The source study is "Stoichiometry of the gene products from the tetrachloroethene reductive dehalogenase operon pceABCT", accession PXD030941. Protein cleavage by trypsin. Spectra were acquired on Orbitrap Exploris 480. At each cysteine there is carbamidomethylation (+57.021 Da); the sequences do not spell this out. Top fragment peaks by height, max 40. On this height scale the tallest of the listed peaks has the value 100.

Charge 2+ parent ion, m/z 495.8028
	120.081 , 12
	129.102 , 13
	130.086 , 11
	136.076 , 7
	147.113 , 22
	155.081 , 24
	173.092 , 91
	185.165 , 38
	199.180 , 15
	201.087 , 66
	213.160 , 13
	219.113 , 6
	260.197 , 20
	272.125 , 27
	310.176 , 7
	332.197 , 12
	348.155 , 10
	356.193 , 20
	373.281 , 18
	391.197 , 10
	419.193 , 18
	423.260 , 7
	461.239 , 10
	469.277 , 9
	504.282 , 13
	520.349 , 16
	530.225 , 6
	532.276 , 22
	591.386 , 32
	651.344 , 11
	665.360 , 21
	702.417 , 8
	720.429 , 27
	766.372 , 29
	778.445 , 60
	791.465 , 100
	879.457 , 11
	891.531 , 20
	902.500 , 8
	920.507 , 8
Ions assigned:
y1	147.113
y2	310.176
y3	423.260
y5	665.360
y6	778.445
y7	891.531
b2	213.160
y1-18	129.102
y1-17	130.086
a2	185.165
int. LNQ	356.193
int. LLNQ	469.277
immonium Y	136.076
Proposed sequence: VLLNQLYK
Est. probability: 0.99
Modifications: none
Calculated monoisotopic mass: 989.5910 Da
Intensity explained: 28%
Bond coverage: 6 of 7
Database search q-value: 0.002
Neutral mass: 989.591 Da
Order not shown by the fragments: N4-Q5